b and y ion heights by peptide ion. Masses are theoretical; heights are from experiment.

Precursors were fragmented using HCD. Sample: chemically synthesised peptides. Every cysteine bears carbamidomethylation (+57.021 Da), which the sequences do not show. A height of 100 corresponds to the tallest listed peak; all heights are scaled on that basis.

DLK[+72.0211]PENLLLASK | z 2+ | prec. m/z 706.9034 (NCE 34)
    147.113 | 23 = y1
    229.118 | 17 = b2
    234.145 | 10 = y2
    305.182 | 11 = y3
    418.266 | 13 = y4
    429.234 | 47 = b3
    492.790 | 8 = y9 2+
    531.350 | 11 = y5
    592.848 | 14 = y10 2+
    758.477 | 11 = y7
    887.520 | 5 = y8
    984.572 | 100 = y9
    1184.688 | 5 = y10

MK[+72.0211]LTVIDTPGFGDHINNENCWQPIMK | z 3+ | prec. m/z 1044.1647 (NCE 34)
    147.113 | 8 = y1
    278.153 | 30 = y2
    332.164 | 100 = b2
    391.237 | 6 = y3
    445.248 | 34 = b3
    488.290 | 95 = y4
    546.296 | 10 = b4
    616.349 | 5 = y5
    645.364 | 4 = b5
    1322.102 | 5 = b22 2+

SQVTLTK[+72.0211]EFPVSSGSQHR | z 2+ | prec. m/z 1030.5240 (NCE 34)
    175.119 | 36 = y1
    216.098 | 56 = b2
    312.178 | 6 = y2
    315.166 | 13 = b3
    416.214 | 13 = b4
    584.290 | 8 = y5
    671.322 | 9 = y6
    758.354 | 20 = y7
    857.422 | 5 = y8
    954.475 | 100 = y9
    1101.544 | 60 = y10
    1230.586 | 57 = y11
    1430.702 | 31 = y12
    1531.750 | 37 = y13
    1644.834 | 13 = y14
    1745.882 | 12 = y15

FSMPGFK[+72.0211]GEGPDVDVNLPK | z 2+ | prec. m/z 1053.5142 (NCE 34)
    147.113 | 22 = y1
    235.108 | 15 = b2
    244.166 | 100 = y2
    357.250 | 13 = y3
    471.293 | 15 = y4
    570.361 | 19 = y5
    685.388 | 8 = y6
    784.456 | 10 = y7
    870.944 | 11 = y16 2+
    996.536 | 12 = y9
    1053.557 | 29 = y10
    1182.600 | 7 = y11
    1239.622 | 22 = y12
    1439.738 | 10 = y13

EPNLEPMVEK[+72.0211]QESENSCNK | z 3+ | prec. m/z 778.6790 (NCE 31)
    147.113 | 100 = y1
    227.103 | 5 = b2
    261.156 | 45 = y2
    311.634 | 5 = y5 2+
    341.146 | 6 = b3
    454.230 | 49 = b4
    508.218 | 5 = y4
    583.272 | 67 = b5
    680.325 | 38 = b6
    684.329 | 11 = b11 2+
    712.802 | 2 = y11 2+
    811.365 | 35 = b7
    910.434 | 36 = b8
    957.425 | 2 = b16 2+
    1039.476 | 16 = b9
    1054.467 | 17 = y17 2+
    1095.437 | 5 = y9
    1367.651 | 4 = b11
    1523.664 | 3 = y12

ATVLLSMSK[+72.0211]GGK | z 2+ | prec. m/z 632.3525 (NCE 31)
    147.113 | 13 = y1
    204.134 | 2 = y2
    261.156 | 19 = y3
    272.160 | 45 = b3
    385.245 | 36 = b4
    440.234 | 7 = y8 2+
    461.272 | 27 = y4
    496.776 | 1 = y9 2+
    498.329 | 5 = b5
    548.304 | 24 = y5
    559.300 | 3 = b11 2+
    585.361 | 1 = b6
    679.344 | 23 = y6
    766.376 | 100 = y7
    879.460 | 87 = y8
    992.544 | 39 = y9
    1003.549 | 1 = b9
    1091.613 | 11 = y10

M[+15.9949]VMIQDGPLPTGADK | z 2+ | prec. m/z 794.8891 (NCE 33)
    147.113 | 37 = y1
    247.111 | 6 = b2
    378.152 | 73 = b3
    390.198 | 12 = y4
    491.236 | 8 = b4
    491.246 | 8 = y5
    588.299 | 100 = y6
    619.294 | 4 = b5
    798.436 | 12 = y8
    855.457 | 39 = y9
    970.484 | 30 = y10
    1098.532 | 16 = b10
    1098.543 | 16 = y11
    1211.627 | 25 = y12
    1256.601 | 22 = b12